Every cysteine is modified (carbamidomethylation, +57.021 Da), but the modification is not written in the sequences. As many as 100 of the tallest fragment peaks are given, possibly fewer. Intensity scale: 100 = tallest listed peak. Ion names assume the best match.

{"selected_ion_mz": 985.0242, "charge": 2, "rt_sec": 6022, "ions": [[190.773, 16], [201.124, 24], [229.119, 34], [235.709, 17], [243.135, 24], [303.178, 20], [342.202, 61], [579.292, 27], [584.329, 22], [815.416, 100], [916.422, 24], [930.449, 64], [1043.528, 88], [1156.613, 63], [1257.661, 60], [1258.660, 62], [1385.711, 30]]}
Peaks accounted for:
201.124: a2
229.119: b2
243.135: int(LE)
303.178: y2
342.202: b3
579.292: y4
584.329: b5
815.416: y6
930.449: y7
1043.528: y8
1156.613: y9
1257.661: y10
1258.660: y10 iso1
1385.711: y11
Call: DLLELQTLIDVHFEQR [99%]
Mods: none
Formula: C88H141N23O28
Calculated mass: 1968.0316 Da
Share of listed intensity explained: 92%
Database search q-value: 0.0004
Source protein: Troponin T, slow skeletal muscle (Tnnt1, O88346)
Residues: 74-89
Protein's organism: Mus musculus

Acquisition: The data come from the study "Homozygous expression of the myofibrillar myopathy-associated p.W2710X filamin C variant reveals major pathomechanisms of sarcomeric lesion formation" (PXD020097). The sample was taken from Mus musculus. Recorded for this sample: material: soleus muscle fiber sarcoplasm, laser-microdissected; extract: tryptic digest. Protease for the digest: trypsin. What were the spectra measured on? Q Exactive.